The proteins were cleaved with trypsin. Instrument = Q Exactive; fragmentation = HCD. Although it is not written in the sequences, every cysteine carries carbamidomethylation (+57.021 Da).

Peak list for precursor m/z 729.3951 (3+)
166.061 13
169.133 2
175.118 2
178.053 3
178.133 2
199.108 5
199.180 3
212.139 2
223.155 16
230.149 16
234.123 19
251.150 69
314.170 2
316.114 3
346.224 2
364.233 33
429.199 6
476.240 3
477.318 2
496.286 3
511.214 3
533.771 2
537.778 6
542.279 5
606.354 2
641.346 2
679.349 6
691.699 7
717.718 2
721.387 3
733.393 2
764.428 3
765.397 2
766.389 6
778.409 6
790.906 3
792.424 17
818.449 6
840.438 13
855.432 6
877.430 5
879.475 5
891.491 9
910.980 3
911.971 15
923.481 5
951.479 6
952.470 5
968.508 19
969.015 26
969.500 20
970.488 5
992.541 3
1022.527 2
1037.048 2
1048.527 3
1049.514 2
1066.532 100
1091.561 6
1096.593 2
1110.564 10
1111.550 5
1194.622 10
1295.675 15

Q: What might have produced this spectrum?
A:
1. LHLLEDAVTKPELRPCPTP (prob. 99%)

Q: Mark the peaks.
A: 199.108 -> y2-H2O | 212.139 -> int. TK-H2O | 223.155 -> a2 | 230.149 -> int. TK | 251.150 -> b2 | 314.170 -> y3 | 316.114 -> int. EDA | 346.224 -> b3-H2O | 364.233 -> b3 | 429.199 -> int. LEDA | 476.240 -> y8-H2O 2+ | 477.318 -> b4 | 496.286 -> int. PELR | 533.771 -> y9 2+ | 606.354 -> b5 | 691.699 -> y18 3+ | 721.387 -> b6 | 733.393 -> y13 2+ | 764.428 -> a7 | 790.906 -> y14 2+ | 792.424 -> b7 | 840.438 -> y7 | 855.432 -> y15 2+ | 891.491 -> b8 | 911.971 -> y16 2+ | 951.479 -> y8-H2O | 968.508 -> y17 2+ | 969.015 -> y17 2+ isotope | 992.541 -> b9 | 1037.048 -> y18 2+ | 1048.527 -> y9-H2O | 1049.514 -> y9-NH3 | 1066.532 -> y9 | 1194.622 -> y10 | 1295.675 -> y11